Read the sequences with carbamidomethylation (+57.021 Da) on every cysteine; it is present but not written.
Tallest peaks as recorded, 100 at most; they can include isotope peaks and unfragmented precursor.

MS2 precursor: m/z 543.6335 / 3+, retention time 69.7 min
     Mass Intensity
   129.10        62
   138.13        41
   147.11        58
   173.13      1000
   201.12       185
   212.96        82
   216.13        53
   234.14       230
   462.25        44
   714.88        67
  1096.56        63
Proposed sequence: SITGPDIVRLDEVSK, probability 90%
Mods: none
Mass error: +0.3 ppm
Share of listed intensity explained: 90%
Bond coverage: 4 of 14
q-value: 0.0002
Residues the ladder does not order: S1-I2, T3-D11, E12-V13
Explained peaks: a2 at 173.13; y2 at 234.14; b2 at 201.12; y13(2+) at 714.88; y1-H2O at 129.10; y1 at 147.11; y2-H2O at 216.13; y4 at 462.25

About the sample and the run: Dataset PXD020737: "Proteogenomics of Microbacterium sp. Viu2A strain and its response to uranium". Sample organism: Microbacterium sp. Digestion: trypsin. Mass spectrometer used: Q Exactive HF.